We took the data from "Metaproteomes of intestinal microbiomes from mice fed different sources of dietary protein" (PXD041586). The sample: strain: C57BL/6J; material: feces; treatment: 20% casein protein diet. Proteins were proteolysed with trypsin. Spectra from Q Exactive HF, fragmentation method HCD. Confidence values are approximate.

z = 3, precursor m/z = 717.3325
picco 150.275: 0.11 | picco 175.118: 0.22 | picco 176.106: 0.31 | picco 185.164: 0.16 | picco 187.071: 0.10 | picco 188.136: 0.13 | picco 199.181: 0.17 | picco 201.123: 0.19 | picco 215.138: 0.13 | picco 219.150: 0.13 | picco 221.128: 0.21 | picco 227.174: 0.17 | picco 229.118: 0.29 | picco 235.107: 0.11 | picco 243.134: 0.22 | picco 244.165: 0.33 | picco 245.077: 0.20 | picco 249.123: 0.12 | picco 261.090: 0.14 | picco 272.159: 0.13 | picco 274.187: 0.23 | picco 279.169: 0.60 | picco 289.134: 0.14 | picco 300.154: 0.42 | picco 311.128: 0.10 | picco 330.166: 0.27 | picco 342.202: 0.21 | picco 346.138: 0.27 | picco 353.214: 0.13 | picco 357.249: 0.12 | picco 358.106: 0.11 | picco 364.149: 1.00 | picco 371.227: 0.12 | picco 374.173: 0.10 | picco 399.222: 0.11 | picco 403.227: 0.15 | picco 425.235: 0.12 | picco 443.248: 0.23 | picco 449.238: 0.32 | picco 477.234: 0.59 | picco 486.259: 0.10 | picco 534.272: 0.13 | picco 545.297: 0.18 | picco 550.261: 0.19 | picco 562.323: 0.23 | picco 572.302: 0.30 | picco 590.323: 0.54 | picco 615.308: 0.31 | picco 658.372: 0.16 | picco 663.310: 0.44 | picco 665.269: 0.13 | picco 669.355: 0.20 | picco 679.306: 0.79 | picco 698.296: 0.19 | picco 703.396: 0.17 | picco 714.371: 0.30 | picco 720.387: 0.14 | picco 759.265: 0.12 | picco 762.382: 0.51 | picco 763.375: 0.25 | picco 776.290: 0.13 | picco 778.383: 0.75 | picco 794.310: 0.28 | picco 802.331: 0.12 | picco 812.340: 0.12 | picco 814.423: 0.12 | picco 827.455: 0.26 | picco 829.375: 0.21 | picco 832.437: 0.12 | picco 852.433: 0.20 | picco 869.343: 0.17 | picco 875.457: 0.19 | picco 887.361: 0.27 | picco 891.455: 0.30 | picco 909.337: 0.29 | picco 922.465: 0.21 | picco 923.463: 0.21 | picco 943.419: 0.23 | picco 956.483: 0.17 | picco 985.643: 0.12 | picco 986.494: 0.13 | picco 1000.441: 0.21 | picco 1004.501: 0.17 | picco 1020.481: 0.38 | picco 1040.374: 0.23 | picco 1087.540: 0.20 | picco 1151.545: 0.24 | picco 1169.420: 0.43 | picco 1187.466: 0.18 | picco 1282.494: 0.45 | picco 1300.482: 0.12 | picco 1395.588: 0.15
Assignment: FTDLLLEMDENC[Carbamidomethyl]KFDFI, probability 0.99
Modifications: carbamidomethylation on C12
Elemental formula: C97H144N20O31S2
Theoretical neutral mass: 2148.9748 Da
Precursor error: +0.4 ppm
Residues whose order the peaks leave open: F1-T2, M8-E10, K13-D15, F16-I17
Annotated peaks:
mz,ion
364.149,b3
279.169,y2
477.234,b4
590.323,b5
449.238,a4
572.302,b5-H2O
330.166,TDL internal
346.138,b3-H2O
562.323,a5
943.419,y7
443.248,TDLL internal
829.375,y6
221.128,a2
342.202,DLL internal
669.355,y5
703.396,b6
249.123,b2
832.437,b7
814.423,b7-H2O
374.173,LEM internal